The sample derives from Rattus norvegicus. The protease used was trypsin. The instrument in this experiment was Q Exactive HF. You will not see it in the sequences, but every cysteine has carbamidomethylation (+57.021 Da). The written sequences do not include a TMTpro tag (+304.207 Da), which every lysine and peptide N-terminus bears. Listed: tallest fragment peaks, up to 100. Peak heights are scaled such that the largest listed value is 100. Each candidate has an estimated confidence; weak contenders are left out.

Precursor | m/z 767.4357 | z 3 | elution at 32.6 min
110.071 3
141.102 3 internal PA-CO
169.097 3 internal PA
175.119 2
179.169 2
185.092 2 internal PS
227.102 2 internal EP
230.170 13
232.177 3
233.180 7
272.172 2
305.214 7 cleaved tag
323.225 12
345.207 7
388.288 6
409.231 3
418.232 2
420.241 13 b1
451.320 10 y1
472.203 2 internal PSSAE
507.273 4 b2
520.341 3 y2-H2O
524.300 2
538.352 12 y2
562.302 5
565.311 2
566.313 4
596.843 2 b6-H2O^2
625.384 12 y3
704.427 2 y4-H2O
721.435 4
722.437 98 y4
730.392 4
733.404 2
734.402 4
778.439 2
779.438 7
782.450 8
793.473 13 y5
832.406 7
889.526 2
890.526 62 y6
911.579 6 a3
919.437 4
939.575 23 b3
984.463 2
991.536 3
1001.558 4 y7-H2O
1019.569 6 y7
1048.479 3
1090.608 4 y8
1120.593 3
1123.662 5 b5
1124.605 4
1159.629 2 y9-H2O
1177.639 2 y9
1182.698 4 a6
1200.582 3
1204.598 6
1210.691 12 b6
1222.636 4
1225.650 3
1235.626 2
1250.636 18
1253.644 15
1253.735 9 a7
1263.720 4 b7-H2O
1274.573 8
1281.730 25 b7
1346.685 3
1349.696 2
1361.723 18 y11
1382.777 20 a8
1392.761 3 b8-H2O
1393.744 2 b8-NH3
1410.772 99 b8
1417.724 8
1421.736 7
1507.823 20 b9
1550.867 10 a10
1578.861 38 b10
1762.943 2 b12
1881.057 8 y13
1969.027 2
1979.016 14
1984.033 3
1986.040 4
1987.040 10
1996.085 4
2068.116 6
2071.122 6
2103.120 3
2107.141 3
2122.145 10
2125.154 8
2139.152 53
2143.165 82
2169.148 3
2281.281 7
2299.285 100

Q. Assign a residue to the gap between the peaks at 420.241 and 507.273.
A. For a gap of 87.032, the match is serine (S), with residue mass 87.032.

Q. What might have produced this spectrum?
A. DSKPSSAEPAPSSK
Confidence: 0.99